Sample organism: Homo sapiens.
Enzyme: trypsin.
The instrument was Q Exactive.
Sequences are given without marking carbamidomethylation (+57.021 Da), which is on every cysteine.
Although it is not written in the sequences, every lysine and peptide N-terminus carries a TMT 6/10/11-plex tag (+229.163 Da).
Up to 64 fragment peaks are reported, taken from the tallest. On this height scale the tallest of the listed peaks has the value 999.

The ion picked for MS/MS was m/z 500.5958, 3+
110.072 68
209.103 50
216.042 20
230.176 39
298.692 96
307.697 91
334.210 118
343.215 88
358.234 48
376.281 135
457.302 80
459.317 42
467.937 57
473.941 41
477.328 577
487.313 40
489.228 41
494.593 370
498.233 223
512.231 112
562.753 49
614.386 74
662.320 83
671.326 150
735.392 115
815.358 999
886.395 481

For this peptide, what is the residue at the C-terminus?
Lysine (K).

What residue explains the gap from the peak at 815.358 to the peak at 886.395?
They sit 71.037 apart, and that matches alanine (A) (residue mass 71.037).

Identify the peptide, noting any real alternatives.
QVY[Phospho]DAHTK
Match probability: 98%

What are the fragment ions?
110.072 [immonium H], 209.103 [internal AH], 216.042 [immonium Y(ph)], 298.692 [y3-18^2], 307.697 [y3^2], 334.210 [y4-18^2], 343.215 [y4^2], 358.234 [b1], 376.281 [y1], 457.302 [b2], 459.317 [y2-18], 467.937 [parent-98^3], 477.328 [y2], 494.593 [parent-18^3], 512.231 [b6^2], 562.753 [b7^2], 614.386 [y3], 815.358 [b4], 886.395 [b5]

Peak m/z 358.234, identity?
At m/z 358.234 the ion is b1, which denotes the first residue (Q), charge 1+.

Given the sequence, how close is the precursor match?
The m/z calculates to 500.5935, so the error is +4.6 ppm.